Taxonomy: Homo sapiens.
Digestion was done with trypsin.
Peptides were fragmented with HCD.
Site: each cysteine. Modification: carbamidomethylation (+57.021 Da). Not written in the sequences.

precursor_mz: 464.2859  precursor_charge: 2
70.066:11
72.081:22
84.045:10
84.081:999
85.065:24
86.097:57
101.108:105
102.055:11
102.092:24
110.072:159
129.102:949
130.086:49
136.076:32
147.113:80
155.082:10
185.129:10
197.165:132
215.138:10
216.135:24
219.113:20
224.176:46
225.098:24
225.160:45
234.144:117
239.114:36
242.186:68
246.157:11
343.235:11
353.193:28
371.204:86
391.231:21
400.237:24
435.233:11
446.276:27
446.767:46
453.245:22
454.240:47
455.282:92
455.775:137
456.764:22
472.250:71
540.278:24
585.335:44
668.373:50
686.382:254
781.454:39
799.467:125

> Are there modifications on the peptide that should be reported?
Negative.

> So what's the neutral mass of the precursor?
926.557 Da, where the mass equals 2 times (m/z − 1.00728).

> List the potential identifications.
KLTLTHSK
Assignment confidence: very high, 99%

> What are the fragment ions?
84.081	K-17 immonium
129.102	y1-18
686.382	y6
110.072	H immonium
455.775	precursor-17^2
799.467	y7
234.144	y2
101.108	a1
455.282	precursor-18^2
371.204	y3
147.113	y1
472.250	y4
242.186	b2
86.097	L/I immonium
668.373	y6-18
130.086	y1-17
454.240	y4-18
224.176	b2-18
225.160	b2-17
585.335	y5
781.454	b7
239.114	internal TH
353.193	y3-18
400.237	y7^2
216.135	y2-18
225.098	internal HS
453.245	internal TLTH
391.231	b7^2
343.235	b3
215.138	internal LT

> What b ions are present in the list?
b2, b3 and b7.

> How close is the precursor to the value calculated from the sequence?
We calculate m/z 464.2847, so the error is +2.5 ppm.